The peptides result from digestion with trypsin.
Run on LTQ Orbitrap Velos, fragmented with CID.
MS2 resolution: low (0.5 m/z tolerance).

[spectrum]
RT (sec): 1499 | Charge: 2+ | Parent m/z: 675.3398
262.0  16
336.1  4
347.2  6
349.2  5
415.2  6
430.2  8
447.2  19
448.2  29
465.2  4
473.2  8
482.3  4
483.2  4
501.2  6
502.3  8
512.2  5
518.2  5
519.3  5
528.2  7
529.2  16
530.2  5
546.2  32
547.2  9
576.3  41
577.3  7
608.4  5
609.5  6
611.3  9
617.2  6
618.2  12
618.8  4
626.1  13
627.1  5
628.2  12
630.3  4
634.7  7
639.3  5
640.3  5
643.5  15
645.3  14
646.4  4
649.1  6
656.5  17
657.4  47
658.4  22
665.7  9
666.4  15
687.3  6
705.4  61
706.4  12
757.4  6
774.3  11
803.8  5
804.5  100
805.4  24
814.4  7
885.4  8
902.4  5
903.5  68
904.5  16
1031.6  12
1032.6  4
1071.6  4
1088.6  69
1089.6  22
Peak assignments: 347.2 is y3+ | 448.2 is y4+ | 519.3 is y5+ | 576.3 is y6+ | 705.4 is y7+ | 804.5 is y8+ | 903.5 is y9+ | 1031.6 is y10+ | 1088.6 is y11+ | 262.0 is b2+ | 447.2 is b4+ | 546.2 is b5+ | 645.3 is b6+ | 774.3 is b7+ | 902.4 is b9+ | 501.2 is y5-H2O+ | 502.3 is y5-NH3+ | 687.3 is y7-H2O+ | 1071.6 is y11-NH3+ | 430.2 is b4-NH3+ | 528.2 is b5-H2O+ | 529.2 is b5-NH3+ | 628.2 is b6-NH3+ | 885.4 is b9-NH3+ | 518.2 is a5+ | 666.4 is p-H2O++ | 530.2 is b5-NH3+ iso1 | 547.2 is b5+ iso1 | 577.3 is y6+ iso1 | 646.4 is b6+ iso1 | 706.4 is y7+ iso1 | 805.4 is y8+ iso1 | 904.5 is y9+ iso1 | 1032.6 is y10+ iso1 | 1089.6 is y11+ iso1
Ranked matches:
- NM(ox)GQVVEGATTVK: 0.99
Formula: C55H96N16O21S
Theoretical neutral mass: 1348.6657 Da
Backbone bonds with an ion: 9 of 12
Precursor neutral mass: 1348.665 Da
Order not shown by the fragments: N1-M2, T11-K13